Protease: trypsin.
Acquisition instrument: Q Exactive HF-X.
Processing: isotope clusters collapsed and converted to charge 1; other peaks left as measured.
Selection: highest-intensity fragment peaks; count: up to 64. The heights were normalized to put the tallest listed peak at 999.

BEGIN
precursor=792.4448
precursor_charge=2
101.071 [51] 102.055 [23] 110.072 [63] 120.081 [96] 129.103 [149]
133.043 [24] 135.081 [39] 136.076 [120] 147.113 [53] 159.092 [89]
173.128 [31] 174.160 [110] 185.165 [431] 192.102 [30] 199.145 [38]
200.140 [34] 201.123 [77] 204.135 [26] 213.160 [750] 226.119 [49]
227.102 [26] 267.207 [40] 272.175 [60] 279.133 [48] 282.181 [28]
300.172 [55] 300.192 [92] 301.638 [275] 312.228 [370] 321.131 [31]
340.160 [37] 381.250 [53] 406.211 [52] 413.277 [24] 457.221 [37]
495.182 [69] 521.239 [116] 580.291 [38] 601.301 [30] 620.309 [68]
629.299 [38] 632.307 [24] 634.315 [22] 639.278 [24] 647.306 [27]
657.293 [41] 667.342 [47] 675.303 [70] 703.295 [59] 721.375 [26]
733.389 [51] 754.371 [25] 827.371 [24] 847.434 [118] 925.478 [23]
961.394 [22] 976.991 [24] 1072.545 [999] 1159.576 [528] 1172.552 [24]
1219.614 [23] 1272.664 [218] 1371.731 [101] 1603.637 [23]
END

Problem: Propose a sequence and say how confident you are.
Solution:
1. LVVLSPQNLVDC[+57.0215]VK | 99%

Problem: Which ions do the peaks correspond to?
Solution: y9 = 1072.545 | b2 = 213.160 | y10 = 1159.576 | a2 = 185.165 | b3 = 312.228 | y11 = 1272.664 | y1-H2O = 129.103 | y7 = 847.434 | y4 = 521.239 | y12 = 1371.731 | int. VLS = 300.192 | int. LS = 201.123 | y5 = 620.309 | y1 = 147.113 | y3 = 406.211 | y6 = 733.389 | imm. Q = 101.071 | int. PQ = 226.119 | int. PQNLVD = 667.342 | int. VV = 199.145 | y10 2+ = 580.291 | int. PQN = 340.160 | int. LS-CO = 173.128 | int. VLS-H2O = 282.181 | imm. C(cam) = 133.043